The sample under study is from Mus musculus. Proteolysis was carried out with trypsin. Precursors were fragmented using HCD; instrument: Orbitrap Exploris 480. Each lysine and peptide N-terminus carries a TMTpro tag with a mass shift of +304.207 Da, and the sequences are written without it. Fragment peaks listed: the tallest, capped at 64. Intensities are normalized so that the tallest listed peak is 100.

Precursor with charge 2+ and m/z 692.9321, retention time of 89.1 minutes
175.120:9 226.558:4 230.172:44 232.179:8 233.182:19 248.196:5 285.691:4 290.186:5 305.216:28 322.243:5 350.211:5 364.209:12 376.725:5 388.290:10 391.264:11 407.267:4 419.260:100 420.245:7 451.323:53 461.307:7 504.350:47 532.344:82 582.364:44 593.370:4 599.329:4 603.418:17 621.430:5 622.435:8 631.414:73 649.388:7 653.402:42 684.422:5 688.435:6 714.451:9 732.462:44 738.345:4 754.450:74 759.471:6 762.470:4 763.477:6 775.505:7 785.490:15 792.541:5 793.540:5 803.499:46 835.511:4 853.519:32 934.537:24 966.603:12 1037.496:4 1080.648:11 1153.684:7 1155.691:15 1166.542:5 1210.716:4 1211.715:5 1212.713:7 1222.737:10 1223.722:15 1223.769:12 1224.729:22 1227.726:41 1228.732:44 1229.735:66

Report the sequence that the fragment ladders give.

The uncharged mass of the precursor at m/z 692.9321 (2+) is 1383.850 Da.

From a start of water plus a proton (19.018), the y ions read from the C-terminal end:
y1 451.323: +432.305 = K(+304.21)
y2 582.364: +131.041 = M
y3 653.402: +71.038 = A
y4 754.450: +101.048 = T
y5 853.519: +99.069 = V
y6 966.603: +113.084 = L/I
The whole peptide (MH+) lies 418.25 above the last y ion, matching N with the terminal +304.21

b ladder, read from the N-terminal end, beginning with a proton (1.007):
b1 419.260: +418.253 = N with the terminal +304.21
b2 532.344: +113.084 = L/I
b3 631.414: +99.070 = V
b4 732.462: +101.048 = T
b5 803.499: +71.037 = A
b6 934.537: +131.038 = M
Subtracting water and the last b ion from MH+: 432.31 = K(+304.21)

Sequence matched: NIVTAMK (theoretical mass 1383.841 Da). The ladders do not distinguish L from I.

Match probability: 0.99
What each peak is: whole tag at 305.216, a(1) at 391.264, b(1) at 419.260, y(1) at 451.323, a(2) at 504.350, b(2) at 532.344, y(2) at 582.364, a(3) at 603.418, b(3) at 631.414, y(3) at 653.402, precursor-17^2+ at 684.422, b(4)-18 at 714.451, b(4) at 732.462, y(4) at 754.450, a(5) at 775.505, b(5)-18 at 785.490, b(5) at 803.499, y(5)-18 at 835.511, y(5) at 853.519, b(6) at 934.537, y(6) at 966.603